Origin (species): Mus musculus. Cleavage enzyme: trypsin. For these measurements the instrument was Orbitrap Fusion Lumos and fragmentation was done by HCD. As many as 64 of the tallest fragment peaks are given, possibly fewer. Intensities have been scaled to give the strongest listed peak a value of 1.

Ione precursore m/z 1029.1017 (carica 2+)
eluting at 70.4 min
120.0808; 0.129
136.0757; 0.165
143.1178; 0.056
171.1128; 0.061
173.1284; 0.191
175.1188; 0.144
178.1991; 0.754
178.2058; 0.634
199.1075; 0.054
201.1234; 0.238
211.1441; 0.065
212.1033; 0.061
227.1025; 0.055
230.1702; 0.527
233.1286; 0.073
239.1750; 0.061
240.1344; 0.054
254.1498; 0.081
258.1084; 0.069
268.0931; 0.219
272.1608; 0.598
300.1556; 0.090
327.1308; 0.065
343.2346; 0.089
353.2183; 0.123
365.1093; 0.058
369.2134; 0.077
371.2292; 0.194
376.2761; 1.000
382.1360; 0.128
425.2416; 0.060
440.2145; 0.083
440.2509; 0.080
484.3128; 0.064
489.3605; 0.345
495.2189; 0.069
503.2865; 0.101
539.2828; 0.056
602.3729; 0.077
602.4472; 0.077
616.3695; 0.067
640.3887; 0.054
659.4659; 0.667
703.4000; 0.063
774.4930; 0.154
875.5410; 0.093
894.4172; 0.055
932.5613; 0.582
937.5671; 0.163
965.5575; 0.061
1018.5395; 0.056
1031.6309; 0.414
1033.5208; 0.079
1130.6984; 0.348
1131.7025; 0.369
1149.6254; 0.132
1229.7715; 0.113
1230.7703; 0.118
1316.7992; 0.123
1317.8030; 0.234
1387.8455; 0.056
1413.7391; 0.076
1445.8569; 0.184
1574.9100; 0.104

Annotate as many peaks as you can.
376.2761 y1 | 659.4659 y4 | 272.1608 b3 | 932.5613 y7 | 230.1702 whole tag | 1031.6309 y8 | 1131.7025 y9 13C | 1130.6984 y9 | 489.3605 y2 | 201.1234 b2 | 371.2292 b4 | 173.1284 a2 | 774.4930 y5 | 353.2183 b4-H2O | 1316.7992 y11 | 1230.7703 y10 13C | 1229.7715 y10 | 875.5410 y6 | 300.1556 LEG internal | 343.2346 a4 | 254.1498 b3-H2O | 602.4472 y3 | 258.1084 EGA internal | 484.3128 b5 | 171.1128 AV internal | 1387.8455 y12 | 143.1178 AV-CO internal

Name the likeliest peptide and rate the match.
SLAVLEGASVVVGTDGLIK(tmt) [confident]

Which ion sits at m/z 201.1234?
The peak at m/z 201.1234 is b2: the first 2 residues (SL), charge 1+.

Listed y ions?
y1, y2, y3, y4, y5, y6, y7, y8, y9, y10, y11 and y12.

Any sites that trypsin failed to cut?
No site was missed.